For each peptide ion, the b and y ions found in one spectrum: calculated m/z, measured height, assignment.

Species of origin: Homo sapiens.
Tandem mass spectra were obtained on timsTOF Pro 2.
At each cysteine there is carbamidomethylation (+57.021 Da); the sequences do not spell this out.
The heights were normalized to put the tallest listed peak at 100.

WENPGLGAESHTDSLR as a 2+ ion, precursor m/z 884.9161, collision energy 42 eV
```text
mz:288.203 int:97 y2
mz:316.129 int:36 b2
mz:375.235 int:77 y3
mz:430.172 int:85 b3
mz:591.310 int:34 y5
mz:697.330 int:38 b6
mz:728.369 int:100 y6
mz:754.352 int:46 b7
mz:815.401 int:41 y7
mz:944.443 int:39 y8
mz:954.432 int:50 b9
mz:1015.480 int:33 y9
mz:1041.464 int:7 b10
mz:1072.502 int:57 y10
mz:1242.607 int:38 y12
mz:1339.660 int:31 y13
mz:1453.703 int:22 y14
```

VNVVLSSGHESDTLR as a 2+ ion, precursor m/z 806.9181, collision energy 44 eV
```text
mz:313.187 int:34 b3
mz:389.251 int:53 y3
mz:525.340 int:35 b5
mz:591.310 int:100 y5
mz:720.352 int:81 y6
mz:914.433 int:72 y8
mz:1001.465 int:51 y9
mz:1088.497 int:53 y10
mz:1201.581 int:41 y11
```

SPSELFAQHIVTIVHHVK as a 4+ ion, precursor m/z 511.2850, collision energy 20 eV
```text
mz:383.240 int:80 y3
mz:401.167 int:64 b4
mz:520.299 int:50 y4
mz:555.783 int:55 b10 2+
mz:619.367 int:68 y5
mz:655.888 int:100 y11 2+
mz:764.941 int:85 y13 2+
mz:833.499 int:46 y7
mz:1110.558 int:57 b10
```

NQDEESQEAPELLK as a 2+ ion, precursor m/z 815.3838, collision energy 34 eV
```text
mz:599.376 int:90 y5
mz:616.221 int:43 b5
mz:670.413 int:68 y6
mz:799.456 int:70 y7
mz:831.312 int:100 b7
mz:960.354 int:60 b8
mz:1014.547 int:64 y9
mz:1031.391 int:97 b9
mz:1143.589 int:78 y10
```